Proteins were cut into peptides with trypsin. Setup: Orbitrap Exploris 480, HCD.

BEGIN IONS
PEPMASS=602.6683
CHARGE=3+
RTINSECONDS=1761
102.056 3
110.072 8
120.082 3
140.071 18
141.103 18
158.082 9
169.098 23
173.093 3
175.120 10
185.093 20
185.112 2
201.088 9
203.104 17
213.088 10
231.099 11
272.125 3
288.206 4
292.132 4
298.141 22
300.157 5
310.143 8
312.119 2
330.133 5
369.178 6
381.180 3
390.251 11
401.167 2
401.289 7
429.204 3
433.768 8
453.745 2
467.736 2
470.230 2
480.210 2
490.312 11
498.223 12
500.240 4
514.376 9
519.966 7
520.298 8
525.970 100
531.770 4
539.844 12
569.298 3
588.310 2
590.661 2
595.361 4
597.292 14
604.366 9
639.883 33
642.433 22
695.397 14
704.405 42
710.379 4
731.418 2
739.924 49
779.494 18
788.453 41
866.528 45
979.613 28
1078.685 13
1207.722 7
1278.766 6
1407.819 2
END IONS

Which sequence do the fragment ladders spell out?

The precursor is at m/z 602.6683, its charge is 3+, and its neutral mass is 1804.983 Da.

y ions read from the C-terminal end; the starting point is water plus a proton (19.018):
y1 175.120: +156.102 = R
y2 288.206: +113.086 = L/I
y3 401.289: +113.083 = L/I
y4 514.376: +113.087 = L/I
y5 642.433: +128.057 = Q
y6 779.494: +137.061 = H
y7 866.528: +87.034 = S
y8 979.613: +113.085 = L/I
y9 1078.685: +99.072 = V
y10 1207.722: +129.037 = E
y11 1278.766: +71.044 = A
y12 1407.819: +129.053 = E
MH+ minus the last y ion: 398.17 = a gap that this step does not resolve

The steps fix (398.17 Da)EAEVLSHQLLLR, where a mass stands for residues that they leave open. L stands for leucine or isoleucine, which have the same mass.

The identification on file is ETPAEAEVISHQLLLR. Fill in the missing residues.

ETPA accounts for the 398.17 gap (calc. 398.180).
Its calculated mass is 1804.968 Da, and the precursor gives 1804.983.

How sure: 99%
Annotated peaks: 102.056 (a1); 110.072 (imm. H); 141.103 (int PA-CO); 169.098 (int PA); 173.093 (int AE-CO); 175.120 (y1); 201.088 (int AE); 203.104 (a2); 213.088 (b2-H2O); 231.099 (b2); 272.125 (int AEA); 288.206 (y2); 298.141 (int PAE); 300.157 (a3); 310.143 (b3-H2O); 312.119 (int EAE-H2O); 330.133 (int EAE); 369.178 (int PAEA); 381.180 (b4-H2O); 390.251 (y6(2+)); 401.167 (int AEAE); 401.289 (y3); 429.204 (int EAEV); 433.768 (y7(2+)); 490.312 (y8(2+)); 498.223 (int PAEAE); 514.376 (y4); 525.970 (y14(3+)); 539.844 (y9(2+)); 595.361 (y10-H2O(2+)); 597.292 (int PAEAEV); 604.366 (y10(2+)); 639.883 (y11(2+)); 642.433 (y5); 695.397 (y12-H2O(2+)); 704.405 (y12(2+)); 731.418 (y13-NH3(2+)); 739.924 (y13(2+)); 779.494 (y6); 788.453 (y14(2+)); 866.528 (y7); 979.613 (y8); 1078.685 (y9); 1207.722 (y10); 1278.766 (y11); 1407.819 (y12)